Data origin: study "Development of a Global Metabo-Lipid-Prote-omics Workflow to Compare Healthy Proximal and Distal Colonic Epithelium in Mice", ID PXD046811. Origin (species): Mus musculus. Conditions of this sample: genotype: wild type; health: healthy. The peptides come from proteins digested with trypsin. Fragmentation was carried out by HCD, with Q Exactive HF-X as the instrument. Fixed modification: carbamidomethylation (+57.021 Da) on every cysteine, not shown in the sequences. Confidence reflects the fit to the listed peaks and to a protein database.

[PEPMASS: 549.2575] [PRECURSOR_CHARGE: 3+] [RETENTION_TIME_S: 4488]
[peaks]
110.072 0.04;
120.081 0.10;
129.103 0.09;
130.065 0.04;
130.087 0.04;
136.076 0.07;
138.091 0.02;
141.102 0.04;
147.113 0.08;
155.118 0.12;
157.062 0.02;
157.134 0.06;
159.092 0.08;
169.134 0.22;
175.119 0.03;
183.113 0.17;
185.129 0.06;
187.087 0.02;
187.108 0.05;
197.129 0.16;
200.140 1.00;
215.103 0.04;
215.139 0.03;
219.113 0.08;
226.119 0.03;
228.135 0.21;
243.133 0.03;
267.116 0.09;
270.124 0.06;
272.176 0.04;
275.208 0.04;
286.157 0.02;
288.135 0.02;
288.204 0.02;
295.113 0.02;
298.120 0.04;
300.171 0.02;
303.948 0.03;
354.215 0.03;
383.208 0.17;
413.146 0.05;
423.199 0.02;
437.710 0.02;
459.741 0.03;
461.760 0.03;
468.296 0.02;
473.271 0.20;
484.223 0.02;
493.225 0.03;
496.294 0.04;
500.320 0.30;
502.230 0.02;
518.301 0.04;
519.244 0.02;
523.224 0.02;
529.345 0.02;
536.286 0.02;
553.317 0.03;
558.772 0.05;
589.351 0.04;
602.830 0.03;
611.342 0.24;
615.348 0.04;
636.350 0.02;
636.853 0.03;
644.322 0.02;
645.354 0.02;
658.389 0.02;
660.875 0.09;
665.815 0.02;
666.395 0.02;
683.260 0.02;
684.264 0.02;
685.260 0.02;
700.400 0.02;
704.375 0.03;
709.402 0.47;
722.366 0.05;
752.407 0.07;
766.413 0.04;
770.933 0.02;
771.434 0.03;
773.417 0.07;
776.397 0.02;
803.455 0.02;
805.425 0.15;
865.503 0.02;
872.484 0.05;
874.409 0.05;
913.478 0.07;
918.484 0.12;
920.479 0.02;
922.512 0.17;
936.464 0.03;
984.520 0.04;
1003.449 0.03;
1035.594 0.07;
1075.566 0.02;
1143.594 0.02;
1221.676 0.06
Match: EWDVLETECHSLK (very likely)
Modified residues: only the fixed ones
Formula: C71H108N18O25S
Calculated mass: 1644.7454 Da
Share of listed intensity explained: 10%
From protein: Sarcolemmal membrane-associated protein (Slmap, Q3URD3)
Protein positions: 682-694
Precursor neutral mass: 1644.751 Da
Stretches of unproven order: E1-W2, D3-V4, T7-E8, C9-L12
Ion assignments: y1-18 129.103 | imm. W 159.092 | y1 147.113 | y7 874.409 | y9^2+ 558.772 | b3-18 413.146 | imm. H 110.072 | y1-17 130.087 | b2-18 298.120 | y8 1003.449 | y8-18^2+ 493.225 | y5 644.322 | a2 288.135 | y7^2+ 437.710 | y8^2+ 502.230 | y11^2+ 665.815
Likely interfering peptide: NLPVWIGLHDPQKK [z=3] - b2 228.135 | y2 275.208 | y4 500.320 | y5 615.348 | y6 752.407 | y8 922.512 | y9 1035.594 | y10 1221.676